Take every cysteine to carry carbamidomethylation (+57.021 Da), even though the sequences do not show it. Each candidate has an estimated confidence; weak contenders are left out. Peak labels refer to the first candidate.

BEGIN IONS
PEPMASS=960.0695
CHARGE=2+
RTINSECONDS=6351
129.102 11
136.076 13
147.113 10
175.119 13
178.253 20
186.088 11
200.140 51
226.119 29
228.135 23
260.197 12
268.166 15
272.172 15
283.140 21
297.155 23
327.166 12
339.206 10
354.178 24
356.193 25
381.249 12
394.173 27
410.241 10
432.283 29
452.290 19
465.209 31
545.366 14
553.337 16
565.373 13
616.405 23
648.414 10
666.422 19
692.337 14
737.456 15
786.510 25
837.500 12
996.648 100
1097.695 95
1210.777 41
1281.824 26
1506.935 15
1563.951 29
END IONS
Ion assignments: {"y1 +K": 147.11, "y2 +L": 260.20, "y4 +TA": 432.28, "y5 +I": 545.37, "y6 +A": 616.41, "y8 +GI": 786.51, "y10 +PI": 996.65, "y11 +T": 1097.70, "y12 +I": 1210.78, "y13 +A": 1281.82, "y15 +PQ": 1506.94, "y16 +G": 1563.95, "b2 +NL": 228.14, "b3 +Q": 356.19, "y1-H2O": 129.10, "y17-H2O²⁺": 837.50, "b7-NH3": 692.34, "a2": 200.14, "int QG": 186.09, "int PQ": 226.12, "int PIG": 268.17, "int QGP": 283.14, "int PQA": 297.16, "int GPQA": 354.18, "int PIGI": 381.25, "int PQAI": 410.24, "int PIGIA": 452.29, "int PIGIAI": 565.37}
ID: NLQGPQAITPIGIAITALK
Est. probability: 99%
PTMs: none
Calculated monoisotopic mass: 1918.1251 Da
Matched intensity: 79%
Bond coverage: 13 of 18
Residues whose order the peaks leave open: N1-L2, P5-Q6, P10-I11, G12-I13, T16-A17

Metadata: Taxonomy: Moorella thermoacetica ATCC 39073. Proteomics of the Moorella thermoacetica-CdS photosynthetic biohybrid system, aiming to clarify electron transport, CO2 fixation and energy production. Sample conditions: strain: ATCC 39073. The digest was prepared with trypsin. For these measurements the instrument was Orbitrap Fusion Lumos and fragmentation was done by HCD.